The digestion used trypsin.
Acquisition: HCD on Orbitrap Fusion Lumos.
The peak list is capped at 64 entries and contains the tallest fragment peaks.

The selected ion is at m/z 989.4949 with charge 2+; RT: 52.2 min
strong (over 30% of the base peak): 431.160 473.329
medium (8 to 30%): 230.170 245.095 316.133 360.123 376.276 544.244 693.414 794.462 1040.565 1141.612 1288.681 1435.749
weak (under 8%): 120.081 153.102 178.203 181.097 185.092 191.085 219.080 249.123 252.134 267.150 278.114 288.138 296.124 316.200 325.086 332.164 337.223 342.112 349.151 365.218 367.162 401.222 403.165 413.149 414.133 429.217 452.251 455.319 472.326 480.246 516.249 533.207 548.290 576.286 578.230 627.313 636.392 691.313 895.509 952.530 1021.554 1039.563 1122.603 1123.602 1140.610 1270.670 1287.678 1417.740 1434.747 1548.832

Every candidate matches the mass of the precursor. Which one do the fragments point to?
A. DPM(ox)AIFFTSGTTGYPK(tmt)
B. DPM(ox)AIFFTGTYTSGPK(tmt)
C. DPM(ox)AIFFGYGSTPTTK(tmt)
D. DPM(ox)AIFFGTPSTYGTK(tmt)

A, peptide DPM(ox)AIFFTSGTTGYPK(tmt). The matched b and y ions number 15 for A, 10 for B, 8 for C and 8 for D.

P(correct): 95%
Fragment ions:
| m/z | ion |
|---|---|
| 120.081 | immonium F |
| 185.092 | a2 |
| 191.085 | internal-M(ox)A-CO |
| 219.080 | internal-M(ox)A |
| 230.170 | cleaved tag |
| 245.095 | internal-PM(ox) |
| 249.123 | internal-FT |
| 296.124 | b3-CH4SO |
| 316.133 | internal-PM(ox)A |
| 332.164 | internal-M(ox)AI |
| 342.112 | b3-H2O |
| 360.123 | b3 |
| 367.162 | b4-CH4SO |
| 376.276 | y1 |
| 403.165 | a4 |
| 413.149 | b4-H2O |
| 429.217 | internal-PM(ox)AI |
| 431.160 | b4 |
| 455.319 | y2-H2O |
| 473.329 | y2 |
| 480.246 | b5-CH4SO |
| 516.249 | a5 |
| 544.244 | b5 |
| 576.286 | internal-PM(ox)AIF |
| 627.313 | b6-CH4SO |
| 636.392 | y3 |
| 691.313 | b6 |
| 693.414 | y4 |
| 794.462 | y5 |
| 895.509 | y6 |
| 952.530 | y7 |
| 1021.554 | y8-H2O |
| 1039.563 | y8 |
| 1040.565 | y8 isotope |
| 1122.603 | y9-H2O |
| 1123.602 | y9-H2O isotope |
| 1140.610 | y9 |
| 1141.612 | y9 isotope |
| 1287.678 | y10 |
| 1434.747 | y11 |